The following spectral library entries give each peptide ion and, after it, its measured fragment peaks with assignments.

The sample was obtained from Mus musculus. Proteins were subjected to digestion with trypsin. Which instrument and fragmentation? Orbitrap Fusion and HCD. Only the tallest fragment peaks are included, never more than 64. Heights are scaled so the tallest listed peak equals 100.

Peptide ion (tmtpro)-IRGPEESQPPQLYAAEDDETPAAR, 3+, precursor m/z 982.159
#1 mz:155.082 ab:27 (internal-GP)
#2 mz:173.495 ab:59
#3 mz:173.504 ab:45
#4 mz:175.119 ab:22 (y1)
#5 mz:201.087 ab:28 (internal-AE)
#6 mz:226.119 ab:15 (internal-QP)
#7 mz:255.146 ab:15
#8 mz:258.109 ab:25
#9 mz:272.172 ab:62
#10 mz:284.125 ab:34 (internal-GPE)
#11 mz:315.131 ab:17
#12 mz:323.172 ab:23 (internal-QPP)
#13 mz:382.693 ab:17
#14 mz:412.184 ab:28
#15 mz:414.248 ab:17 (y4)
#16 mz:418.211 ab:32
#17 mz:436.257 ab:15 (internal-PPQL)
#18 mz:482.732 ab:36
#19 mz:483.225 ab:19
#20 mz:515.258 ab:26
#21 mz:515.296 ab:21 (y5)
#22 mz:518.252 ab:32
#23 mz:582.774 ab:24
#24 mz:586.297 ab:16
#25 mz:587.333 ab:47
#26 mz:592.325 ab:17 (b8-H2O^2)
#27 mz:601.331 ab:76 (b8^2)
#28 mz:644.340 ab:29 (y6)
#29 mz:649.858 ab:51 (b9^2)
#30 mz:707.359 ab:32
#31 mz:714.355 ab:41
#32 mz:748.416 ab:27
#33 mz:759.366 ab:31 (y7)
#34 mz:762.413 ab:99 (b11^2)
#35 mz:764.377 ab:37
#36 mz:805.442 ab:16
#37 mz:818.956 ab:51 (b12^2)
#38 mz:819.878 ab:30
#39 mz:835.415 ab:45
#40 mz:843.398 ab:25
#41 mz:872.414 ab:81 (y16^2)
#42 mz:874.391 ab:20 (y8)
#43 mz:900.485 ab:28 (b13^2)
#44 mz:936.001 ab:20 (b14^2)
#45 mz:964.458 ab:56
#46 mz:971.457 ab:37 (y18-NH3^2)
#47 mz:1003.437 ab:25 (y9)
#48 mz:1035.495 ab:31
#49 mz:1073.592 ab:18 (b7)
#50 mz:1074.473 ab:43 (y10)
#51 mz:1077.551 ab:18
#52 mz:1099.513 ab:18
#53 mz:1145.511 ab:54 (y11)
#54 mz:1156.538 ab:37
#55 mz:1164.536 ab:24
#56 mz:1173.659 ab:58 (a8)
#57 mz:1201.653 ab:100 (b8)
#58 mz:1227.579 ab:23
#59 mz:1292.600 ab:17
#60 mz:1308.575 ab:59 (y12)
#61 mz:1392.162 ab:16
#62 mz:1421.657 ab:24 (y13)
#63 mz:1638.745 ab:24
#64 mz:1646.772 ab:18 (y15)
Estimated probability: 0.99

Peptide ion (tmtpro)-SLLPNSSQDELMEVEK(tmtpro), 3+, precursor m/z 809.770
#1 mz:159.092 ab:4
#2 mz:168.785 ab:3
#3 mz:173.498 ab:79
#4 mz:173.507 ab:6
#5 mz:212.103 ab:7 (internal-PN)
#6 mz:223.428 ab:3
#7 mz:225.116 ab:4
#8 mz:230.171 ab:5
#9 mz:244.094 ab:4 (internal-QD)
#10 mz:245.077 ab:5 (internal-DE)
#11 mz:258.976 ab:4
#12 mz:261.091 ab:7 (internal-ME)
#13 mz:281.126 ab:4
#14 mz:296.817 ab:4
#15 mz:305.216 ab:8 (whole tag)
#16 mz:331.126 ab:4 (internal-SQD)
#17 mz:337.006 ab:4
#18 mz:338.245 ab:4
#19 mz:358.163 ab:3 (internal-DEL)
#20 mz:375.117 ab:4
#21 mz:392.248 ab:5 (b1)
#22 mz:399.745 ab:4
#23 mz:435.264 ab:4
#24 mz:451.322 ab:39 (y1)
#25 mz:458.776 ab:6
#26 mz:471.537 ab:4
#27 mz:476.668 ab:5
#28 mz:476.713 ab:6
#29 mz:476.755 ab:6
#30 mz:476.792 ab:6
#31 mz:476.853 ab:4
#32 mz:493.286 ab:4
#33 mz:505.333 ab:24 (b2)
#34 mz:508.690 ab:4
#35 mz:522.825 ab:6
#36 mz:562.354 ab:8 (y2-H2O)
#37 mz:571.348 ab:4
#38 mz:579.367 ab:4
#39 mz:580.365 ab:37 (y2)
#40 mz:586.338 ab:4
#41 mz:590.422 ab:7 (a3)
#42 mz:606.321 ab:4
#43 mz:611.247 ab:3
#44 mz:612.931 ab:3
#45 mz:615.319 ab:4
#46 mz:617.416 ab:9
#47 mz:618.417 ab:100 (b3)
#48 mz:623.838 ab:5
#49 mz:629.254 ab:13 (internal-PNSSQD)
#50 mz:679.435 ab:20 (y3)
#51 mz:758.294 ab:9
#52 mz:769.383 ab:5
#53 mz:829.512 ab:11 (b5)
#54 mz:861.508 ab:5
#55 mz:916.545 ab:6 (b6)
#56 mz:939.517 ab:11 (y5)
#57 mz:985.566 ab:4 (b7-H2O)
#58 mz:1003.578 ab:8 (b7)
#59 mz:1052.611 ab:4 (y6)
#60 mz:1218.219 ab:4
#61 mz:1356.591 ab:4
#62 mz:1375.718 ab:6 (b10)
#63 mz:1643.284 ab:5
#64 mz:1849.082 ab:5
Estimated probability: 0.99